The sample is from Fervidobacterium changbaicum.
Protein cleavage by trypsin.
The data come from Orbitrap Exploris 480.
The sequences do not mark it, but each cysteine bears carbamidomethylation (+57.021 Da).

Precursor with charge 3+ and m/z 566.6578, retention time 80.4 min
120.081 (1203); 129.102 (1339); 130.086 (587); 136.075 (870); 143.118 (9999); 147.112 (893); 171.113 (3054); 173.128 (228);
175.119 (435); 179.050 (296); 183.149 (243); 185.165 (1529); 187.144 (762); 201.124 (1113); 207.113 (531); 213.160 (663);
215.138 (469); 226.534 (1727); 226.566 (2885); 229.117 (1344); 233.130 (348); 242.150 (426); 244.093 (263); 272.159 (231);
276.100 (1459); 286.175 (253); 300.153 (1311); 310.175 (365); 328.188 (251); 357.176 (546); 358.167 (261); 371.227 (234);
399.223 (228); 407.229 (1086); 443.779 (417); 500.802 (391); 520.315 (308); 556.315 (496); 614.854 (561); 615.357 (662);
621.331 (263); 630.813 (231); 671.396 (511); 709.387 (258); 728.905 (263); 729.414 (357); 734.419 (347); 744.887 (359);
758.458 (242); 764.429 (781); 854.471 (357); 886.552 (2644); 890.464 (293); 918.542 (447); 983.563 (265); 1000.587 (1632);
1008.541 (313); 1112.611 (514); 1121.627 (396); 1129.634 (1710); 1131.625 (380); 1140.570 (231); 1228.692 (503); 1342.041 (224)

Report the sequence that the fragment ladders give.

The precursor appears at m/z 566.6578 with charge 3+; its neutral mass is 1696.952 Da.

y ladder, read from the C-terminal end, beginning with water plus a proton (19.018):
y1 147.112: +128.094 = K
y2 310.175: +163.063 = Y
y3 407.229: +97.054 = P
y4 520.315: +113.086 = L/I
y? 886.552: +366.237 = residues not identified by this step
y? 1000.587: +114.035 = N
y? 1129.634: +129.047 = E
y? 1228.692: +99.058 = V
Last y -> MH+ (whole peptide): 469.27 = residues not identified by this step

The b series is read from the N-terminus and starts from a proton (1.007):
b2 171.113: +170.106 = possibly A + V, or G + L/I
b3 242.150: +71.037 = A
b4 357.176: +115.026 = D

From b 357.176, y 1228.692 and the neutral mass: 113.10 = L/I

Together the steps give <170.106>ADLVEN<366.237>LPYK, with each open stretch written as its mass. L is written for L/I.

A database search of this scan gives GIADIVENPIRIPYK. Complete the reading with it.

Gap 170.106 -> GI (170.106)
Gap 366.237 -> PIR (366.238)
Calculated mass 1696.951 Da; observed 1696.952 Da.

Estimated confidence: confident
Matched peaks: {"y1-H2O": 129.102, "y1-NH3": 130.086, "immonium Y": 136.075, "a2": 143.118, "y1": 147.112, "b2": 171.113, "IV-CO internal": 185.165, "DI-CO internal": 201.124, "IV internal": 213.160, "DI internal": 229.117, "b3": 242.150, "EN internal": 244.093, "IAD internal": 300.153, "y2": 310.175, "DIV internal": 328.188, "b4": 357.176, "ADIV internal": 399.223, "y3": 407.229, "y7++": 443.779, "y8++": 500.802, "y4": 520.315, "y9-H2O++": 556.315, "y10++": 614.854, "y10++ isotope": 615.357, "y11++": 671.396, "y12++": 728.905, "y13++": 764.429, "y7": 886.552, "y8-NH3": 983.563, "y8": 1000.587, "y9-NH3": 1112.611, "y9": 1129.634, "y10": 1228.692}